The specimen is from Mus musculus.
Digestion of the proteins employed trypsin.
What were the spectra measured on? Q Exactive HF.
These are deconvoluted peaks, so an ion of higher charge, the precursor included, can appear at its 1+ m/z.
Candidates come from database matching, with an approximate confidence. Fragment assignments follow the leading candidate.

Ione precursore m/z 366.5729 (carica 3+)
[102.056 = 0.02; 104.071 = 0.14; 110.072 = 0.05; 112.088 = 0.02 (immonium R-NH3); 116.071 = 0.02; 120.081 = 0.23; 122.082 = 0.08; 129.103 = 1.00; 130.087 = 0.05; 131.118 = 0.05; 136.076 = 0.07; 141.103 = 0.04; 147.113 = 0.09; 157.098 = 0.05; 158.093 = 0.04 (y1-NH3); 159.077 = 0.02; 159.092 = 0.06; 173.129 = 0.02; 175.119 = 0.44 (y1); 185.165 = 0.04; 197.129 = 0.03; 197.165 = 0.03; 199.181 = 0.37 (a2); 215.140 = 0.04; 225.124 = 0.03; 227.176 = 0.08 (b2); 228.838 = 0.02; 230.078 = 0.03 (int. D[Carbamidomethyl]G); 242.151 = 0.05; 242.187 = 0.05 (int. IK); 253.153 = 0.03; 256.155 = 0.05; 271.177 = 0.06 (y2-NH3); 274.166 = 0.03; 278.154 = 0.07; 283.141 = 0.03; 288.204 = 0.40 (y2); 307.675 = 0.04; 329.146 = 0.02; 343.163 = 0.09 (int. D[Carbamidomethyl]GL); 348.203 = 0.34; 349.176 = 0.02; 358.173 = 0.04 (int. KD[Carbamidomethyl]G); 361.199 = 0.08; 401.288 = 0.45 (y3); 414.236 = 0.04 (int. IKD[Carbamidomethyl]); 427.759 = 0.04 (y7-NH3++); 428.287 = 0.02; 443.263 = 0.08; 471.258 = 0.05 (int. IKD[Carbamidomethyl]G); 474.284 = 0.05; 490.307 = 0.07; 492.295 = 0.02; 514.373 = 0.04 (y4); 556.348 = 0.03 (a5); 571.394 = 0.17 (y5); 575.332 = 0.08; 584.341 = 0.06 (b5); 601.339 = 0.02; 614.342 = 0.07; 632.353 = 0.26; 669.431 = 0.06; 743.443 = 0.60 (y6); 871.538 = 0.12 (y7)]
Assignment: LIKD[Carbamidomethyl]GLIIR
Conf.: 0.90
Modified residues: carbamidomethylation on D4 | Mass error: +0.0 ppm | Source protein: Large ribosomal subunit protein eL19 (Rpl19, P84099) | Location: 44-52 | Protein's organism: Mus musculus | Observed mass: 1096.697 Da